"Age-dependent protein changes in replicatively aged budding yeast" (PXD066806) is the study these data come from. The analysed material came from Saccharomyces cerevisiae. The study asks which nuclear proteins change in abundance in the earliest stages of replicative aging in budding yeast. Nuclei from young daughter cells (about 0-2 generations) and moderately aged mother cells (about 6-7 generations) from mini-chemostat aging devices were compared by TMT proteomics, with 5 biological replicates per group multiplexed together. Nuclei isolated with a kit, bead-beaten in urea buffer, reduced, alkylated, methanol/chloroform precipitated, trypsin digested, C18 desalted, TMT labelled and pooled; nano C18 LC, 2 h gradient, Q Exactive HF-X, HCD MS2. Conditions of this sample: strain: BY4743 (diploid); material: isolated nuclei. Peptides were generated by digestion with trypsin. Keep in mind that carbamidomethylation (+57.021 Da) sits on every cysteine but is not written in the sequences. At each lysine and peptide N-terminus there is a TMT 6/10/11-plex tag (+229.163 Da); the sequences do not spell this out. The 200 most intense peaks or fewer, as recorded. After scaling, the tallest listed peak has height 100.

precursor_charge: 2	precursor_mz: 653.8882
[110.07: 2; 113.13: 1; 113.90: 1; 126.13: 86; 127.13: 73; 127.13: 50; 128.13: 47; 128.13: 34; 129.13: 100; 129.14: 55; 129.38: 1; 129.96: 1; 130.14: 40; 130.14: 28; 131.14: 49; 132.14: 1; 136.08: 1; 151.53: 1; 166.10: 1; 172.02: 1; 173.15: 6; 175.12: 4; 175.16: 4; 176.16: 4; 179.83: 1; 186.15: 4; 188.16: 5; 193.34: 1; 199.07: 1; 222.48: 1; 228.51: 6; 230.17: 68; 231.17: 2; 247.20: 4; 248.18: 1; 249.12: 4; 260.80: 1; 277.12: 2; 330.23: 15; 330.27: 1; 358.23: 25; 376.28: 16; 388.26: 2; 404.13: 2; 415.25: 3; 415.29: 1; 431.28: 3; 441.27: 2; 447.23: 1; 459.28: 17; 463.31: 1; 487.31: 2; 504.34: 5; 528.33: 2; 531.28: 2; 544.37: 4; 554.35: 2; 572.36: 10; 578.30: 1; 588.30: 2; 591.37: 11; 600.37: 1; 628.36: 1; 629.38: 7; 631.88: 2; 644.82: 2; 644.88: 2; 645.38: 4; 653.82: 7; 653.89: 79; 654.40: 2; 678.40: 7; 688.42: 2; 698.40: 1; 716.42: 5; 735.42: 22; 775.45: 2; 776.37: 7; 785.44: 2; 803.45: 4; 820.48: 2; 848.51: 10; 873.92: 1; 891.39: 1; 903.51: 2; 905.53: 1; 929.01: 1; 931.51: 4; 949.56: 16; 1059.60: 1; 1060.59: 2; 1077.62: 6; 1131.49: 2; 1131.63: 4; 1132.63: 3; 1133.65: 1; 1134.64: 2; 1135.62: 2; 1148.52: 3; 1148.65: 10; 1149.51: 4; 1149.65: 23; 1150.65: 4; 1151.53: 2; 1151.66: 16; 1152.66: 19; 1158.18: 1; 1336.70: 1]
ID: QTLGSSQK - 99%
Modifications: only the fixed ones; Formula: C50[13C]8H101N13[15N]2O18; Calculated mass: 1305.7658 Da; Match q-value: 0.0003; Neutral mass: 1305.762 Da; Order taken from the database: none
Peak labels: 126.13: reporter; 127.13: reporter; 127.13: reporter; 128.13: reporter; 128.13: reporter; 129.13: reporter; 129.14: reporter; 130.14: reporter; 130.14: reporter; 131.14: reporter; 132.14: reporter isotope; 230.17: intact tag; 231.17: intact tag isotope; 330.23: a1; 358.23: b1; 376.28: y1; 431.28: a2; 441.27: b2-H2O; 459.28: b2; 487.31: y2-NH3; 504.34: y2; 544.37: a3; 554.35: b3-H2O; 572.36: b3; 591.37: y3; 629.38: b4; 644.88: parent-H2O++; 645.38: parent-NH3++; 653.89: parent++; 654.40: parent++ isotope; 678.40: y4; 688.42: a5; 698.40: b5-H2O; 716.42: b5; 735.42: y5; 775.45: a6; 785.44: b6-H2O; 803.45: b6; 848.51: y6; 903.51: a7; 931.51: b7; 949.56: y7